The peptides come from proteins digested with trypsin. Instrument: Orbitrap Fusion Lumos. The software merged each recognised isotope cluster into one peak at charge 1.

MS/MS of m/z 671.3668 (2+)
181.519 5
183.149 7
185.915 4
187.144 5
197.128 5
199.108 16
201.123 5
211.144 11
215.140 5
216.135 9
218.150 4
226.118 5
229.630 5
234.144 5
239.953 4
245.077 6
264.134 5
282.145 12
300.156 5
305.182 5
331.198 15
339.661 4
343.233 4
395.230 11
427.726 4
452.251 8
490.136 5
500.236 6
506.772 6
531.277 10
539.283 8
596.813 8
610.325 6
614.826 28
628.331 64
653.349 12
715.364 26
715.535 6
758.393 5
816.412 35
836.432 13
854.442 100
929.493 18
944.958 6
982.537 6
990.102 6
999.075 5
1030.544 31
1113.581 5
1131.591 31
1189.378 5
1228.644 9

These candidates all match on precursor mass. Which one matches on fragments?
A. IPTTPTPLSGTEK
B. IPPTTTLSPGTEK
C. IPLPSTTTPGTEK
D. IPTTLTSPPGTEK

Result: D, IPTTLTSPPGTEK. Matches (b and y ions) = 6 for A, 5 for B, 5 for C and 10 for D.

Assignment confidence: 0.99
Peaks accounted for: 628.331 is y6, 816.412 is y8, 1030.544 is y10, 1131.591 is y11, 614.826 is y12^2, 715.364 is y7, 929.493 is y9, 199.108 is PT internal, 282.145 is SPP internal, 395.230 is b4-18, 211.144 is b2, 531.277 is y5, 1228.644 is y12, 183.149 is a2, 506.772 is y10-18^2, 610.325 is y6-18, 215.140 is TL internal, 187.144 is TL-28 internal, 300.156 is PTT internal, 1113.581 is y11-18, 264.134 is SPP-18 internal, 197.128 is TL-18 internal